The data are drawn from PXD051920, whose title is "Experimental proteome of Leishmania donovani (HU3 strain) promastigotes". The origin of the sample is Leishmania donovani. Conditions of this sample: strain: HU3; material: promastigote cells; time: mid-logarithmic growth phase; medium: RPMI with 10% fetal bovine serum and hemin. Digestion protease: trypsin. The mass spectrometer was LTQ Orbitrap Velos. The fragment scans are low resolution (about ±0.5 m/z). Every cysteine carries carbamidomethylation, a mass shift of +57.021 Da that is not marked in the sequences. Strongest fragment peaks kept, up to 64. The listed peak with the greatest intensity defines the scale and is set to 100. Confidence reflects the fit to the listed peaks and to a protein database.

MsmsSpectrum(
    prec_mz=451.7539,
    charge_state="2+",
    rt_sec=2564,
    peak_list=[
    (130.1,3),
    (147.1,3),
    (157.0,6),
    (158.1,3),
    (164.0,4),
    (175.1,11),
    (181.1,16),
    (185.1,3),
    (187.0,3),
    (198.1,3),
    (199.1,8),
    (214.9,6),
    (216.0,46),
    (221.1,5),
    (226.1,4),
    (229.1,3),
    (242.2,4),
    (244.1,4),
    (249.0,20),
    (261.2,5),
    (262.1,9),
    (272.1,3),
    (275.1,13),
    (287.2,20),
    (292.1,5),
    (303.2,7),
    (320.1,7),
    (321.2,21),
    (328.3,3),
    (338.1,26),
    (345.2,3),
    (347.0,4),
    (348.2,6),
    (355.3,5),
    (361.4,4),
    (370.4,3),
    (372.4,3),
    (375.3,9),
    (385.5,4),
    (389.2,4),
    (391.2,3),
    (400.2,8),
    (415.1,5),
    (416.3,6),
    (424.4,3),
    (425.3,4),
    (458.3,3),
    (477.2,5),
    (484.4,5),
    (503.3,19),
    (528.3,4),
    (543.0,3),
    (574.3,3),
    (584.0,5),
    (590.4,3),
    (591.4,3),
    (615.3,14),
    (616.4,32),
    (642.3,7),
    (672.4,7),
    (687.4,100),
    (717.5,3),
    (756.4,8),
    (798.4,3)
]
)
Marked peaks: 147.1 -> y1 +K, 262.1 -> y2 +D, 375.3 -> y3 +L, 503.3 -> y4 +Q, 616.4 -> y5 +L, 687.4 -> y6 +A, 216.0 -> b2 +SQ, 287.2 -> b3 +A, 400.2 -> b4 +L, 528.3 -> b5 +Q, 756.4 -> b7 +LD, 130.1 -> y1-NH3, 244.1 -> y2-H2O, 798.4 -> y7-NH3, 198.1 -> b2-H2O, 199.1 -> b2-NH3
Likeliest peptide: SQALQLDK (secure, 99%)
Molecular formula: C38H67N11O14; Calculated monoisotopic mass: 901.4869 Da; Mass error: +7.0 ppm; Share of listed intensity explained: 49%; Cleavages seen: 6 of 7; Precursor neutral mass: 901.493 Da